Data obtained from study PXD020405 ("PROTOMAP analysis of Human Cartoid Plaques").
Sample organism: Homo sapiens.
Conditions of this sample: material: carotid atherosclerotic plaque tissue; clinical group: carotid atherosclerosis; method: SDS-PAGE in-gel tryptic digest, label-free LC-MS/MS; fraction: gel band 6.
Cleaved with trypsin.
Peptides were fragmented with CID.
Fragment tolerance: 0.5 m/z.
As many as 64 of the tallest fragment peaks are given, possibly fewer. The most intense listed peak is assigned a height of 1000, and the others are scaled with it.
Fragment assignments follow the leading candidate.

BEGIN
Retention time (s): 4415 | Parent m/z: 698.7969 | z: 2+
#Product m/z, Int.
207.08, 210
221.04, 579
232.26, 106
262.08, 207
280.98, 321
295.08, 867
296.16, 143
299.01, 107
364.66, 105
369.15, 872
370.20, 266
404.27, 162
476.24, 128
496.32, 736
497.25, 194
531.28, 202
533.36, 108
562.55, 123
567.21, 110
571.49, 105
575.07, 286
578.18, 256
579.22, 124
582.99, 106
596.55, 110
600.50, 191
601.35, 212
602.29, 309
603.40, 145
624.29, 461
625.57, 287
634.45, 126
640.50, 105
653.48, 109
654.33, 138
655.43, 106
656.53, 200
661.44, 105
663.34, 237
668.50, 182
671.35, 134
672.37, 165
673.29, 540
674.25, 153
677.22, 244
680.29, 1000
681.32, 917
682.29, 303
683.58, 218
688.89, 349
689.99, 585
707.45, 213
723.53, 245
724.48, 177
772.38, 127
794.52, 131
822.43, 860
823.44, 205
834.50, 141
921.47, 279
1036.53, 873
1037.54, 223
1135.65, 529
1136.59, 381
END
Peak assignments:
232.26  y_2
262.08  b_2
404.27  y_4
476.24  b_4
575.07  b_5
578.18  y_5
579.22  y_5 13C
672.37  b_6-H2O
689.99  prec-H2O++
707.45  y_6
822.43  y_7
823.44  y_7 13C
921.47  y_8
1036.53  y_9
1037.54  y_9 13C
1135.65  y_10
1136.59  y_10 13C
Peptide: TC(+57.02)VDVDEC(+71.04)ATGR
Conf.: 0.75
Precursor neutral mass: 1395.579 Da